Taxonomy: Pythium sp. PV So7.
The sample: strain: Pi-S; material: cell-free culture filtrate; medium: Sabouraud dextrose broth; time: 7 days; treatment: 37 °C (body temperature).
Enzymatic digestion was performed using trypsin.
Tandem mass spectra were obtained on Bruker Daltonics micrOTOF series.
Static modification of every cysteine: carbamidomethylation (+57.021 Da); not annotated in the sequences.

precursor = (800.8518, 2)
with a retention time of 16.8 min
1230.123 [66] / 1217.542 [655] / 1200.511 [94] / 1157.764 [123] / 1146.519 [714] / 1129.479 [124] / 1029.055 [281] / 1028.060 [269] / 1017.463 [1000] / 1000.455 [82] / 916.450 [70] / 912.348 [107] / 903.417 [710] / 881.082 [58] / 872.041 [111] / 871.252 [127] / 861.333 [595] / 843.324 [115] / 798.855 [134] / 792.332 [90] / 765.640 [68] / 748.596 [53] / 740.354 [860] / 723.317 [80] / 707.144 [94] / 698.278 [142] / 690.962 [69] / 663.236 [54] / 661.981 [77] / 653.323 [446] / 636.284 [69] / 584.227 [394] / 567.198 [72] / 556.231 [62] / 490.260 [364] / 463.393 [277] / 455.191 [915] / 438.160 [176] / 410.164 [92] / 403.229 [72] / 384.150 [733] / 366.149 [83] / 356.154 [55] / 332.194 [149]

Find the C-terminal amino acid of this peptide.
K (lysine).

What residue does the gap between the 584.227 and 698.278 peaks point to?
The gap comes to 114.051. The residue that fits is asparagine (N), residue mass 114.043.

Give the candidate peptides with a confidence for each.
[Gln->pyro-Glu]-QSGQAENYSYSAANK, 99%

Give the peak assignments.
332.19 y3, 356.15 a4, 384.15 b4, 403.23 y4, 438.16 b5-17, 455.19 b5, 490.26 y5, 556.23 a6, 567.20 b6-17, 584.23 b6, 653.32 y6, 698.28 b7, 740.35 y7, 792.33 precursor-17(2+), 843.32 b8-18, 861.33 b8, 903.42 y8, 1017.46 y9, 1129.48 y10-17, 1200.51 y11-17, 1217.54 y11

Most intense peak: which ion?
mz=1017.463; ion=y9; description=the last 9 residues (NYSYSAANK), charge 1+

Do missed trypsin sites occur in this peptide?
Missed cleavages: none.

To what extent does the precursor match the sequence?
Computed m/z 800.8473, giving +5.6 ppm error.